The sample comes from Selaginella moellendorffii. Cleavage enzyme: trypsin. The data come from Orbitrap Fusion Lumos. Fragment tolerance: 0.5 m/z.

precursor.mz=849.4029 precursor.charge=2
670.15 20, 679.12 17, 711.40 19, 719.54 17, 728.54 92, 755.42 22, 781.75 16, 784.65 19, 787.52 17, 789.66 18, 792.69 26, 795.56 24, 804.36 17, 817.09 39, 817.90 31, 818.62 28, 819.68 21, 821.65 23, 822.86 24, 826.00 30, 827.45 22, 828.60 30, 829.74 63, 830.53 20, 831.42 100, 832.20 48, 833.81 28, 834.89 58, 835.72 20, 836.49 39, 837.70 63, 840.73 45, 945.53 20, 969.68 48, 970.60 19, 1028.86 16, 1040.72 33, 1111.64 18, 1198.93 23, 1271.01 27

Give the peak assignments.
m/z 679.12: y14(2+)
m/z 728.54: y15(2+)
m/z 795.56: y7
m/z 840.73: prec-18(2+)
m/z 969.68: y9
m/z 970.60: y9 isotope
m/z 1040.72: y10
m/z 1111.64: y11

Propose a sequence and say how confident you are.
IEVGTSAASSDDHPSPK
Confidence in the match: 0.99

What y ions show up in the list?
y7, y9, y10, y11, y14 and y15.